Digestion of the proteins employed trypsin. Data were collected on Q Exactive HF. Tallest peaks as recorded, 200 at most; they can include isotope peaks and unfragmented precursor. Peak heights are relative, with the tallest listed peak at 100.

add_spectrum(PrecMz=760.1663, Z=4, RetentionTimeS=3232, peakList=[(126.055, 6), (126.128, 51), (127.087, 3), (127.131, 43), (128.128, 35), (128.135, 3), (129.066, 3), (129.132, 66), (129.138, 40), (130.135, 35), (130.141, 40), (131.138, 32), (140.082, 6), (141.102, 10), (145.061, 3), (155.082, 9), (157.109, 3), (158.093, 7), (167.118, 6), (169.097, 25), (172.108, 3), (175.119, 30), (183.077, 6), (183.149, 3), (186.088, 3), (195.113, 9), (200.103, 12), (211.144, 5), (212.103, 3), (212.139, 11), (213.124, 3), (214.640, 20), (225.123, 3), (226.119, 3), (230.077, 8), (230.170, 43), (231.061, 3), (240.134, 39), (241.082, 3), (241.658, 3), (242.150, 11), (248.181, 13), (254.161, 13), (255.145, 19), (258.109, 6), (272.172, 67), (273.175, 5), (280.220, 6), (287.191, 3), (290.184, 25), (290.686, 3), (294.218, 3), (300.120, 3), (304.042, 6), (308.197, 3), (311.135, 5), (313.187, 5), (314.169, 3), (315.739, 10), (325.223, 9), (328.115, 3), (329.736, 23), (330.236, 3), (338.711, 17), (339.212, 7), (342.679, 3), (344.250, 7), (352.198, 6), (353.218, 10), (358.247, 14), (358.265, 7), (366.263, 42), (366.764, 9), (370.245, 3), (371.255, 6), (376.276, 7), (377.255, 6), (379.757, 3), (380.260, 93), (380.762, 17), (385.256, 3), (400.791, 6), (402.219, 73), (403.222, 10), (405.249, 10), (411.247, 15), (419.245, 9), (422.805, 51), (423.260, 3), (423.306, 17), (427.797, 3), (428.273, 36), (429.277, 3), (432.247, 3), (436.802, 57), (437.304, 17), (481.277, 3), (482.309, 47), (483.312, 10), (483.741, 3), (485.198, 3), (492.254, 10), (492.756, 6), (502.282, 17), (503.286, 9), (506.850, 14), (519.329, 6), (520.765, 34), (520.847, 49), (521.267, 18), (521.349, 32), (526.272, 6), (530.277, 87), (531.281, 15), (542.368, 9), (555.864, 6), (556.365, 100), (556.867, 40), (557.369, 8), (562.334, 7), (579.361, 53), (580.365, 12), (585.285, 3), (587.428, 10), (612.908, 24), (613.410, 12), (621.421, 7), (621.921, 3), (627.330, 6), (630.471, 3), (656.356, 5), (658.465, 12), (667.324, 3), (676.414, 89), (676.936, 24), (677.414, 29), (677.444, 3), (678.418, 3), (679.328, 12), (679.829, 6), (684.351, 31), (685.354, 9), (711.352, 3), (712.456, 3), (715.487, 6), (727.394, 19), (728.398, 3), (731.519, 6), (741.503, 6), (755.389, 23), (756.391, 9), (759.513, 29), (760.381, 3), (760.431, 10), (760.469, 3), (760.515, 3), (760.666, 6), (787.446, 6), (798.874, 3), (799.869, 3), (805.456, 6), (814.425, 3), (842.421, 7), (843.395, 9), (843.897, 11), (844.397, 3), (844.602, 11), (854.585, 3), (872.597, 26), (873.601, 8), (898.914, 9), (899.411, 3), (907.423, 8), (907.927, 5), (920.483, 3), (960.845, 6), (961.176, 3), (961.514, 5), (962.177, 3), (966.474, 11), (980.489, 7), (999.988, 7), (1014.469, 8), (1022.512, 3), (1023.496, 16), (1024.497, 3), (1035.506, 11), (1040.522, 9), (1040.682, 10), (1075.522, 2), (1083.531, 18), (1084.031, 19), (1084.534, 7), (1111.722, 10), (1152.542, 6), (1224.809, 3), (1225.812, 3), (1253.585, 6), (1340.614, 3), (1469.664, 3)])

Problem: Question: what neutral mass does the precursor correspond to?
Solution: Subtract 1.00728 from the m/z and multiply the result by 4: 3036.636 Da.

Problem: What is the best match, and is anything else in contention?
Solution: (+229.16)-K(+229.16)ATIPAALQAQESTEGPGTGQDRPR
Match probability: 99%

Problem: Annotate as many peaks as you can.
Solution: 556.365 (b7++); 380.260 (b3++); 272.172 (y2+); 129.132 (tag reporter); 436.802 (b4++); 126.128 (tag reporter); 520.847 (b6++); 230.170 (tag ion); 127.131 (tag reporter); 130.141 (tag reporter); 556.867 (b7++ isotope); 129.138 (tag reporter); 240.134 (int(PAA)); 428.273 (y3+); 128.128 (tag reporter); 130.135 (tag reporter); 520.765 (y10++); 131.138 (tag reporter); 521.349 (b6++ isotope); 175.119 (y1+); 872.597 (b4+); 169.097 (int(PA)); 612.908 (b8++); 676.936 (b9++); 329.736 (b2++); 214.640 (y3++); 255.145 (y2-NH3+); 1084.031 (y21++ isotope); 521.267 (y10++ isotope); 1083.531 (y21++); 437.304 (b4++ isotope); 380.762 (b3++ isotope); 1023.496 (y10-NH3+); 411.247 (y3-NH3+); 254.161 (y2-H2O+); 200.103 (int(QA)); 613.410 (b8++ isotope); 679.328 (y13++); 658.465 (b2+); 242.150 (int(LQ)); 966.474 (y9-NH3+); 844.602 (a4+); 843.897 (y16++ isotope); 587.428 (b1+); 141.102 (int(PA-CO)); 492.254 (y9++); 1111.722 (b7+); 1040.682 (b6+); 353.218 (int(IPAA)); 843.395 (y16++); 155.082 (int(GP)); 898.914 (y17-NH3++); 1040.522 (y10+); 557.369 (b7++ 2nd isotope); 873.601 (b4+ isotope); 907.423 (y17++); 1084.534 (y21++ 2nd isotope); 158.093 (y1-NH3+); 741.503 (b3-H2O+); 492.756 (y9++ isotope); 371.255 (b3-H2O++); 1152.542 (y11-NH3+); 526.272 (y4-NH3+); 679.829 (y13++ isotope); 731.519 (a3+); 258.109 (int(QE)); 1253.585 (y12-NH3+); 211.144 (int(IP)); 907.927 (y17++ isotope); 273.175 (y2+ isotope); 313.187 (int(ALQ)); 127.087 (int(GP-CO)); 481.277 (int(PAALQ)); 186.088 (int(GQ)); 844.397 (y16++ 2nd isotope); 330.236 (b2++ isotope); 711.352 (y6-NH3+); 630.471 (a2+); 1469.664 (y14-NH3+); 128.135 (tag reporter); 677.444 (b9++ isotope); 483.741 (y9-NH3++); 1024.497 (y10-NH3+ isotope); 1225.812 (b8+ isotope); 212.103 (int(GPG)); 854.585 (b4-H2O+); 1224.809 (b8+); 1340.614 (y13-NH3+); 798.874 (y15-H2O++); 899.411 (y17-NH3++ isotope); 294.218 (b1++); 1022.512 (y10-H2O+); 712.456 (b10++); 183.149 (int(IP-CO)); 172.108 (int(QA-CO)); 585.285 (y11++); 157.109 (y1-H2O+); 427.797 (b4-H2O++); 429.277 (y3+ isotope)